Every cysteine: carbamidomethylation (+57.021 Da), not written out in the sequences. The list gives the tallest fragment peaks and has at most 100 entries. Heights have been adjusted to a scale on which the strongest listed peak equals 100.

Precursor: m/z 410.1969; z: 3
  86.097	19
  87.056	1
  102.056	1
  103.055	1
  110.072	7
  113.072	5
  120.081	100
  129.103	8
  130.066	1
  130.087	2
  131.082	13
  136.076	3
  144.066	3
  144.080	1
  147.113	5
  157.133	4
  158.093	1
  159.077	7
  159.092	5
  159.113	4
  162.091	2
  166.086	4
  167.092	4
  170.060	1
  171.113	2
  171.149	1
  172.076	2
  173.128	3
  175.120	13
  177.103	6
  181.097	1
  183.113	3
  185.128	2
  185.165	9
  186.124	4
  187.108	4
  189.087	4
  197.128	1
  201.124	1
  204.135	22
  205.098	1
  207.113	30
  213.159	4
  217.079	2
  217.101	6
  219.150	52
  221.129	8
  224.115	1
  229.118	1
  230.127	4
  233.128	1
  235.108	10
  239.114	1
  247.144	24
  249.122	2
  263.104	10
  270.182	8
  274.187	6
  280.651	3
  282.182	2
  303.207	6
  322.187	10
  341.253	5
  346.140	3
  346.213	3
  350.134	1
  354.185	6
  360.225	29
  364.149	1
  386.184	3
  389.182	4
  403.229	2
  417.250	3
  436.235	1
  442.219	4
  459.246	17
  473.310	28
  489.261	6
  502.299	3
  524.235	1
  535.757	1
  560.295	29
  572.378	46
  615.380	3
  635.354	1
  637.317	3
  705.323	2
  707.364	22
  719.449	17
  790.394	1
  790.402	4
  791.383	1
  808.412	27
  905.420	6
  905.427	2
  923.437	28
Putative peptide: ASFDTFTHFR - very strong, 99%
Modified residues: none
Chemical formula: C57H77N15O16
Calculated monoisotopic mass: 1227.5673 Da
Mass error: +1.3 ppm
Explained intensity: 39%
Cleavages seen: 8 of 9
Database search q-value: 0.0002
Neutral mass: 1227.569 Da
Stretches of unproven order: A1-S2
Peak assignments: 110.072 = imm(H) | 120.081 = imm(F) | 131.082 = a(2) | 158.093 = y(1)-NH3 | 159.077 = b(2) | 175.120 = y(1) | 230.127 = y(3)^2 | 280.651 = y(4)^2 | 322.187 = y(2) | 346.140 = internal FDT-H2O | 350.134 = internal SFD | 354.185 = y(5)^2 | 364.149 = internal FDT | 386.184 = internal FTH | 442.219 = y(3)-NH3 | 459.246 = y(3) | 535.757 = y(8)^2 | 560.295 = y(4) | 707.364 = y(5) | 790.402 = y(6)-H2O | 791.383 = y(6)-NH3 | 808.412 = y(6) | 905.427 = y(7)-H2O | 923.437 = y(7)

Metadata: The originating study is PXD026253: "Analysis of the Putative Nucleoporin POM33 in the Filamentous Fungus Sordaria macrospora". Sample: Sordaria macrospora. The sample: material: mycelium; medium: biomalt maize medium (BMM), liquid; time: 3 days growth; extract: anti-TagRFP-T pulldown, in-gel tryptic digest. The sample was digested using trypsin. These spectra were measured on Q Exactive HF. Fragment peaks have been charge-reduced to 1+ wherever their charge could be determined.